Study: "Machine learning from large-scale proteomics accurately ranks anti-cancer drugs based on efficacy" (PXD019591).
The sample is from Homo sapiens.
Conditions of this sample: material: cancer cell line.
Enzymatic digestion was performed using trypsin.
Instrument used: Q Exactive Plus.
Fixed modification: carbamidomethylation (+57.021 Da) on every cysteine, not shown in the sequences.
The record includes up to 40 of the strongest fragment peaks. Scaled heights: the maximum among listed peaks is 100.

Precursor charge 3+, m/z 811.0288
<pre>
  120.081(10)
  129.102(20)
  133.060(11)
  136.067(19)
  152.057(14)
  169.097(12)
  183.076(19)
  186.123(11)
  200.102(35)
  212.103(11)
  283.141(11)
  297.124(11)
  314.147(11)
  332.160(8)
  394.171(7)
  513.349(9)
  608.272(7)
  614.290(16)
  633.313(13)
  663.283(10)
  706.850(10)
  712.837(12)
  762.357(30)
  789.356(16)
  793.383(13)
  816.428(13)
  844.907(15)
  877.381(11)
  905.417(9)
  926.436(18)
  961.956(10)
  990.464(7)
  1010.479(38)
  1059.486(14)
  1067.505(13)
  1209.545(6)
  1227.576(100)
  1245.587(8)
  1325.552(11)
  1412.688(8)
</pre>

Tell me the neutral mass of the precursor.
2430.065 Da = 3 × (m/z − 1.00728).

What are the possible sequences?
AQNPAYFEGKPAS[+79.9663]LDEGAMAGAR (0.99)

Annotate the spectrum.
633.313 is y_7, 762.357 is y_8, 877.381 is y_9, 990.464 is y_10, 1325.552 is y_13, 663.283 is y_13²⁺, 200.102 is b_2, 314.147 is b_3, 1227.576 is y_13-H3PO4, 614.290 is y_13-H3PO4²⁺, 1412.688 is y_15-H3PO4, 706.850 is y_15-H3PO4²⁺, 844.907 is y_17-H3PO4²⁺, 926.436 is y_18-H3PO4²⁺, 961.956 is y_19-H3PO4²⁺, 1010.479 is y_20-H3PO4²⁺, 1067.505 is y_21-H3PO4²⁺, 183.076 is b_2-NH3, 394.171 is b_4-NH3, 169.097 is internal PA, 186.123 is internal GK, 212.103 is internal NP, 283.141 is internal NPA, 332.160 is internal PAY, 608.272 is internal PAYFE, 120.081 is immonium F